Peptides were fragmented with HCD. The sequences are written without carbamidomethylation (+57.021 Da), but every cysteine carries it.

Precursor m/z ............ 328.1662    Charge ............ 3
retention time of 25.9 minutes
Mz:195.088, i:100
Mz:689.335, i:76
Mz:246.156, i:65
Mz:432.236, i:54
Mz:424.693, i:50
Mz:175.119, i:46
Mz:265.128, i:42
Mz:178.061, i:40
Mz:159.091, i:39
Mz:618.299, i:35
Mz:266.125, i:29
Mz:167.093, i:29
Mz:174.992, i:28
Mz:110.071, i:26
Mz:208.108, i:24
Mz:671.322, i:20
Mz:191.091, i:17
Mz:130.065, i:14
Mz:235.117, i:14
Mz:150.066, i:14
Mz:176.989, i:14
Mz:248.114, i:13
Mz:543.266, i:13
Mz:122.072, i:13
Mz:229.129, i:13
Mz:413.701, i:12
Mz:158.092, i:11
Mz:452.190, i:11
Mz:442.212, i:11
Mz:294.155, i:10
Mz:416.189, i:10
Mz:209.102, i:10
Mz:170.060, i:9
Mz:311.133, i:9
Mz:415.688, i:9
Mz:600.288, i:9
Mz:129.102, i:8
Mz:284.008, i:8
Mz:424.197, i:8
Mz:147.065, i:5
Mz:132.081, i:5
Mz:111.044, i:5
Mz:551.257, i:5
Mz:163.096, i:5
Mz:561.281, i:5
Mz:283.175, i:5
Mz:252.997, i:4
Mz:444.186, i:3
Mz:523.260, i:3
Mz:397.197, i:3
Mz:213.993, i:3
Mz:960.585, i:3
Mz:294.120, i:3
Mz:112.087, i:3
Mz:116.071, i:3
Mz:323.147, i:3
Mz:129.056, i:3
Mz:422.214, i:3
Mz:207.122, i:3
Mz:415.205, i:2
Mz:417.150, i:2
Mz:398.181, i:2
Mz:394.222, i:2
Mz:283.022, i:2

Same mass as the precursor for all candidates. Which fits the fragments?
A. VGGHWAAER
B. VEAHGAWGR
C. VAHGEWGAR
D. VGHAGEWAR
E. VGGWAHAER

Final answer: D, VGHAGEWAR. Matched ions (b and y): 3 for A, 2 for B, 4 for C, 11 for D and 3 for E.

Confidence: secure
Interpreted peaks: {"195.088": "int. GH", "689.335": "y6", "246.156": "y2", "432.236": "y3", "175.119": "y1", "159.091": "imm. W", "618.299": "y5", "266.125": "int. GHA", "167.093": "int. GH-CO", "110.071": "imm. H", "208.108": "y3-NH3++", "671.322": "y6-H2O", "543.266": "y4-H2O", "229.129": "y2-NH3", "413.701": "y7++", "158.092": "y1-NH3", "442.212": "y8++", "294.155": "b3", "209.102": "int. HA", "600.288": "y5-H2O", "129.102": "a2", "551.257": "b6", "561.281": "y4", "444.186": "int. AGEW", "523.260": "a6", "112.087": "imm. R-NH3", "323.147": "int. GHAG", "422.214": "b5", "415.205": "y3-NH3", "394.222": "a5"}